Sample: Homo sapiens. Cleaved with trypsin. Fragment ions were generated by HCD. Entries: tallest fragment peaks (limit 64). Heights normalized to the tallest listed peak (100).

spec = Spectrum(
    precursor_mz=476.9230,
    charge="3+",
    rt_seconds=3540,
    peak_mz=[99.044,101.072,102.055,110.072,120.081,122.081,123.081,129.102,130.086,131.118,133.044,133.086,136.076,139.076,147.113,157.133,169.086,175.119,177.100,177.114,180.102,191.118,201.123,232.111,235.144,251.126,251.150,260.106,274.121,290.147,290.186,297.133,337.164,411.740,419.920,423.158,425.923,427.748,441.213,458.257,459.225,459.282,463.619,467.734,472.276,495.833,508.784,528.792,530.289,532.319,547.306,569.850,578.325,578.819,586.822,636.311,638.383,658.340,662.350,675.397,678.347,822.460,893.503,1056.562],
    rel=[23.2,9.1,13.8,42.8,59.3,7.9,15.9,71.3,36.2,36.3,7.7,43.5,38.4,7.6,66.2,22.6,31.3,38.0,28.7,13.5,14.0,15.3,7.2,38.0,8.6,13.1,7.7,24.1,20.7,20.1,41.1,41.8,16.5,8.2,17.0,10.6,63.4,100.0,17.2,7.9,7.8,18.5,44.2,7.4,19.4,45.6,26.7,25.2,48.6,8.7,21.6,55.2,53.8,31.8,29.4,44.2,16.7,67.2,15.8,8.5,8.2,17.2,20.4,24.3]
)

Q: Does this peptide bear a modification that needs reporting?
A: Yes. What should be reported: carbamidomethylation on C2.

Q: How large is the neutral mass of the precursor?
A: Using (m/z − 1.00728) × 3, the mass is 1427.747 Da.

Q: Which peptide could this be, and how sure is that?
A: LC(cam)VYAFKGETIK - confident

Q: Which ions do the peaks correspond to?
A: 102.055 = immonium E, 120.081 = immonium F, 129.102 = y1-H2O, 130.086 = y1-NH3, 133.044 = immonium C(cam), 136.076 = immonium Y, 147.113 = y1, 274.121 = b2, 411.740 = y7++, 472.276 = y4-H2O, 528.792 = y9++, 530.289 = y5-NH3, 547.306 = y5, 578.325 = y10++, 658.340 = y11++, 675.397 = y6, 822.460 = y7, 893.503 = y8, 1056.562 = y9

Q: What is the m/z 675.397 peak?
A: m/z 675.397 is identified as y6, representing the last 6 residues (KGETIK), charge 1+.

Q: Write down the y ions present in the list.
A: y1, y5, y6, y7, y8, y9, y10 and y11.